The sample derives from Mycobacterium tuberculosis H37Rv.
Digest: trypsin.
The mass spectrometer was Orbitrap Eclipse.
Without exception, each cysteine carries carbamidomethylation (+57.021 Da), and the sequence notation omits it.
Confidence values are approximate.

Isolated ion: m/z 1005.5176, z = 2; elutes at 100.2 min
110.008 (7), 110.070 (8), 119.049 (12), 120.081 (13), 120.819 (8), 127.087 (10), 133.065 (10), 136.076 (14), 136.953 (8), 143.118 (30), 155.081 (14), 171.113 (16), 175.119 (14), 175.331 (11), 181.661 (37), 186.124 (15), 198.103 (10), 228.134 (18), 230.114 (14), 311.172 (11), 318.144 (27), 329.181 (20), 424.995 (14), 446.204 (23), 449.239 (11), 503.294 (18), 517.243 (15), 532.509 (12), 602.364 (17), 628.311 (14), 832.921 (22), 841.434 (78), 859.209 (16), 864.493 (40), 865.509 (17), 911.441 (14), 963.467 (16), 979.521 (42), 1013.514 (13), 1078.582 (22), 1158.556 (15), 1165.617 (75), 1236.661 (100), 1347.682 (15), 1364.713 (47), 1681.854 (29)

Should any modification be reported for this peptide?
No modification to report.

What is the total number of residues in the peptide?
19 residues long.

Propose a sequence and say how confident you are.
AVGTPGYQASVDYVVNTLR
Posterior probability: 99%

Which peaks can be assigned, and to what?
| m/z | ion |
|---|---|
| 175.12 | y1+ |
| 503.29 | y4+ |
| 602.36 | y5+ |
| 864.49 | y7+ |
| 979.52 | y8+ |
| 1078.58 | y9+ |
| 1165.62 | y10+ |
| 1236.66 | y11+ |
| 1364.71 | y12+ |
| 1681.85 | y15+ |
| 841.43 | y15++ |
| 171.11 | b2+ |
| 228.13 | b3+ |
| 329.18 | b4+ |
| 1347.68 | y12-NH3+ |
| 832.92 | y15-NH3++ |
| 311.17 | b4-H2O+ |
| 628.31 | b7-H2O+ |
| 1013.51 | b11-H2O+ |
| 143.12 | a2+ |
| 127.09 | internal-PG-CO |
| 155.08 | internal-PG |
| 318.14 | internal-PGY |
| 446.20 | internal-PGYQ |
| 517.24 | internal-PGYQA |
| 136.08 | imm(Y) |

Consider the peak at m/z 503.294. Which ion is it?
The ion at m/z 503.294 is y4+, corresponding to the last 4 residues (NTLR), charge 1+.

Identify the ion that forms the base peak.
m/z: 1236.661 | Ion: y11+ | Description: the last 11 residues (ASVDYVVNTLR), charge 1+

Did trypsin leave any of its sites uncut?
No site was missed.